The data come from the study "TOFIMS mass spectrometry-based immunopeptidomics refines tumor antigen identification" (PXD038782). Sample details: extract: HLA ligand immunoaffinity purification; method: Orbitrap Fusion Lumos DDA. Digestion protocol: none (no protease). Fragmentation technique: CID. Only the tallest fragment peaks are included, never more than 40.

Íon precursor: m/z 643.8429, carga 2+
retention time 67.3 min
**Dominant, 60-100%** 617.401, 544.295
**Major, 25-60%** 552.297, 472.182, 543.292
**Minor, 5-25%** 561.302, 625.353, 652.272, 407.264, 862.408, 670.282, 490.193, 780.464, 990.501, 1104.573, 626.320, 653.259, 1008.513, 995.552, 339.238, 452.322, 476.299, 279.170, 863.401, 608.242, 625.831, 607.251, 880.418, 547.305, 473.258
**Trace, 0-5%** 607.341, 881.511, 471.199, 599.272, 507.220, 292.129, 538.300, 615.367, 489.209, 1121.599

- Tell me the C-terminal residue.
  Phenylalanine [F].

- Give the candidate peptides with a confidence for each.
  QYNTYPIKLF 99%

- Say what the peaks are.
    617.401 y5
  552.297 b9-H2O++
  561.302 b9++
  652.272 b5-H2O
  407.264 y3
  862.408 b7-H2O
  670.282 b5
  490.193 b4-NH3
  780.464 y6
  990.501 b8-H2O
  1104.573 b9-NH3
  653.259 b5-NH3
  1008.513 b8
  995.552 y8
  339.238 int PIK
  452.322 int PIKL
  279.170 y2
  880.418 b7
  881.511 y7
  507.220 b4
  292.129 b2
  489.209 b4-H2O
  1121.599 b9